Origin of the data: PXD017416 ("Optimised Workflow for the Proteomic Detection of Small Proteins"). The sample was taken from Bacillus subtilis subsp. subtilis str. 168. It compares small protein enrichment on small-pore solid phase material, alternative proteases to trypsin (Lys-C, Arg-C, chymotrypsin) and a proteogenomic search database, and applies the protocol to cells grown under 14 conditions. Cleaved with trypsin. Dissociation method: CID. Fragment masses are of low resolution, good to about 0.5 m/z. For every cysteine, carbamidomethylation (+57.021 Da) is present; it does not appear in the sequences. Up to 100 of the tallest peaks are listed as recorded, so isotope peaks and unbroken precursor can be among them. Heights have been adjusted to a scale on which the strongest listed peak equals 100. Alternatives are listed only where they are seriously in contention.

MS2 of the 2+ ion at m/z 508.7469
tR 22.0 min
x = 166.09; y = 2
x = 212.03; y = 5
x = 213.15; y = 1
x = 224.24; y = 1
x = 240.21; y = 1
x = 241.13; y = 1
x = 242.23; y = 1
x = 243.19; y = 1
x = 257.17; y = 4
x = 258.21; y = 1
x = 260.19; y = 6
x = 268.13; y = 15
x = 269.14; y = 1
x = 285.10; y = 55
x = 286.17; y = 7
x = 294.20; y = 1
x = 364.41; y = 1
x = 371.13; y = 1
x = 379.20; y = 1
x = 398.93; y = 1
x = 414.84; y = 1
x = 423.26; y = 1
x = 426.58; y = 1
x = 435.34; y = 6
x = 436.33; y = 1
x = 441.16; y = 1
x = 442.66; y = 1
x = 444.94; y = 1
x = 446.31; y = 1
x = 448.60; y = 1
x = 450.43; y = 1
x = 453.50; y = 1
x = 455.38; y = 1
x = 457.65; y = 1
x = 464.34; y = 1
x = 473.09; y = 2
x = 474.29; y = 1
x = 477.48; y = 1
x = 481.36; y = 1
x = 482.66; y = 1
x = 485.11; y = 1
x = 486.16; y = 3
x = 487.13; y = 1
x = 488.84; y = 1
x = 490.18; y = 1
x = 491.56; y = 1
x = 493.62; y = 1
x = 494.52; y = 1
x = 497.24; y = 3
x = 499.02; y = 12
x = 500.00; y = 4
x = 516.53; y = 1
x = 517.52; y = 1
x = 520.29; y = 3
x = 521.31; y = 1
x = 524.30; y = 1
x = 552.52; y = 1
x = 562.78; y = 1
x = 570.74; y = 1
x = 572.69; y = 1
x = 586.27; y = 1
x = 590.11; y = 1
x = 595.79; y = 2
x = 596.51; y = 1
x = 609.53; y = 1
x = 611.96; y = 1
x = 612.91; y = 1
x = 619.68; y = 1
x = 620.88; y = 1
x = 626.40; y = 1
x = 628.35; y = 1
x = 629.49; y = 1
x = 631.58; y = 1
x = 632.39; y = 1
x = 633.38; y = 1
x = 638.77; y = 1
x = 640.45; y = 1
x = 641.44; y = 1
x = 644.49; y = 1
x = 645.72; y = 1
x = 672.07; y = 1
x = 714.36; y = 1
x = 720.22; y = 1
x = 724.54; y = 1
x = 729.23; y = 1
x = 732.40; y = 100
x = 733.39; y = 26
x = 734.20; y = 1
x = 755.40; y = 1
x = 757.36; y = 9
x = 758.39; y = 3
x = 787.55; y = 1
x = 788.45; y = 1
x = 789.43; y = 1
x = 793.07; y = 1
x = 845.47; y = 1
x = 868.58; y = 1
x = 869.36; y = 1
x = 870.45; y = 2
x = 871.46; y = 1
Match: FHPDMEIK
Probability: 95%
Modifications: none; Molecular formula: C46H69N11O13S; Theoretical neutral mass: 1015.4797 Da; Bond coverage: 4 of 7; Termini: one end was not made by the enzyme
Annotated peaks:
| m/z | ion |
|---|---|
| 257.17 | a2 |
| 260.19 | y2 |
| 268.13 | b2-NH3 |
| 285.10 | b2 |
| 435.34 | y7++ |
| 497.24 | b4 |
| 520.29 | y4 |
| 521.31 | y4 M+1 |
| 732.40 | y6 |
| 733.39 | y6 M+1 |
| 757.36 | b6 |
| 758.39 | b6 M+1 |